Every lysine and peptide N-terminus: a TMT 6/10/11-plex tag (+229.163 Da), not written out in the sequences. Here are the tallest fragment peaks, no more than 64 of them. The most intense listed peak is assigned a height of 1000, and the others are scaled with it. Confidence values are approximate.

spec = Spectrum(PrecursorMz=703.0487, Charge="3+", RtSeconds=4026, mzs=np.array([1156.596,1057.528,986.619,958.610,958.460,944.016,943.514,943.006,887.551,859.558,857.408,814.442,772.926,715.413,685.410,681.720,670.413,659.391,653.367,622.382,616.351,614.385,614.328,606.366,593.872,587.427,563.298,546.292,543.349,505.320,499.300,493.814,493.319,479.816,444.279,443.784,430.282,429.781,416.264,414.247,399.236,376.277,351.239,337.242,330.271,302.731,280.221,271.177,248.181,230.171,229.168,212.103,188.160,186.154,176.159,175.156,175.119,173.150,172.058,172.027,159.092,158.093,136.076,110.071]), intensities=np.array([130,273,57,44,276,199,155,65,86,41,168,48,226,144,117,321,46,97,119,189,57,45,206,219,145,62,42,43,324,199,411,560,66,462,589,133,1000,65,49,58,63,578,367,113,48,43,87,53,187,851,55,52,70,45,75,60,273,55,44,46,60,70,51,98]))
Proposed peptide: KNWVVTGADDM(ox)QIR
Match probability: 0.99
Could also be: none close
Mods: oxidation on M11 | Explained intensity: 55% | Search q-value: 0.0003 | Residues the ladder does not order: A8-D9, Q12-I13
Peak annotations:
158.09 → y1-NH3
159.09 → W immonium
175.12 → y1
230.17 → tag ion
271.18 → y2-NH3
351.24 → b2^2+
399.24 → y3-NH3
416.26 → y3
444.28 → b3^2+
493.81 → b4^2+
499.30 → y4-CH4SO
543.35 → b5^2+
563.30 → y4
587.43 → b1
593.87 → b6^2+
614.33 → y5-CH4SO
622.38 → b7^2+
681.72 → precursor-CH4SO^3+
715.41 → b9^2+
772.93 → b10^2+
857.41 → y8-CH4SO
859.56 → a3
887.55 → b3
958.46 → y9-CH4SO
986.62 → b4
1057.53 → y10-CH4SO
1156.60 → y11-CH4SO

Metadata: Organism(s): Homo sapiens. The sample: strain: HUDEP2; material: cells; mixed conditions: wild type and HBB knockout. Cleavage enzyme: trypsin. MS/MS on LTQ Orbitrap, fragmentation by HCD.